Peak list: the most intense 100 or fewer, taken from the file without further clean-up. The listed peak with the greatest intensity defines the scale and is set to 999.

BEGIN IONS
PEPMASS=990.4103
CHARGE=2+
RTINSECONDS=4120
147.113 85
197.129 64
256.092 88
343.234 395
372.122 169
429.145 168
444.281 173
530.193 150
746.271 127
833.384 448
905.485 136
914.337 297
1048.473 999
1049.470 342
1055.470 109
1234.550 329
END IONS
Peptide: C[+39.9949]EVGTDTWSQC[+57.0215]NDTPVK
Confidence: 0.70
Also possible: another sequence or form, probability 0.30
Measured neutral mass: 1978.806 Da
Peak labels: 147.113 -> y1+, 197.129 -> internal-PV, 343.234 -> y3+, 372.122 -> b3+, 429.145 -> b4+, 444.281 -> y4+, 530.193 -> b5+, 746.271 -> b7+, 833.384 -> y7+, 914.337 -> b8-H2O+, 1048.473 -> y9+, 1049.470 -> y9+ iso1, 1234.550 -> y10+

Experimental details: The sample was prepared from Mus musculus. Sample details: material: soleus muscle fiber sarcoplasm, laser-microdissected; extract: tryptic digest. Enzyme used for proteolysis: trypsin. Run on Q Exactive.